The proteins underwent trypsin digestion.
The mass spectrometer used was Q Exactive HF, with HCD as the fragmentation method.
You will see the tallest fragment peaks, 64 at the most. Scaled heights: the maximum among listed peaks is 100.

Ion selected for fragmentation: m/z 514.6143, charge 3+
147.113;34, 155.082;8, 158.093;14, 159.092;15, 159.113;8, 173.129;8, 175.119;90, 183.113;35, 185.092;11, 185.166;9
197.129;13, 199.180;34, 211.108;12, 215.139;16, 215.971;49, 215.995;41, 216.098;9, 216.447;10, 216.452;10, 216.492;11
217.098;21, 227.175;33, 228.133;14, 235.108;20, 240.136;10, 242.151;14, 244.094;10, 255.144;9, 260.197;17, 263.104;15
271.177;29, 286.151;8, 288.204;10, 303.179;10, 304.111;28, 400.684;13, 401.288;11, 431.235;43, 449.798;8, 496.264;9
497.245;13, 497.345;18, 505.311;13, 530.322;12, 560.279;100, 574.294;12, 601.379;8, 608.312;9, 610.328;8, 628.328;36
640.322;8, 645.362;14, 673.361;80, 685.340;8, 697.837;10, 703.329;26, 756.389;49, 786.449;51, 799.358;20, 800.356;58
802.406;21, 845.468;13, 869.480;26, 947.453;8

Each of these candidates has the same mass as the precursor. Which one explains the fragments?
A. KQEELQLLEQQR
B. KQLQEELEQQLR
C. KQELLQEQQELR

A (KQEELQLLEQQR).

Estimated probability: 99%
Fragment assignments: 175.119 is y1, 303.179 is y2, 431.235 is y3, 560.279 is y4, 673.361 is y5, 786.449 is y6, 628.328 is b5, 756.389 is b6, 869.480 is b7, 158.093 is y1-NH3, 286.151 is y2-NH3, 240.136 is b2-NH3, 185.092 is b3-NH3^2, 610.328 is b5-H2O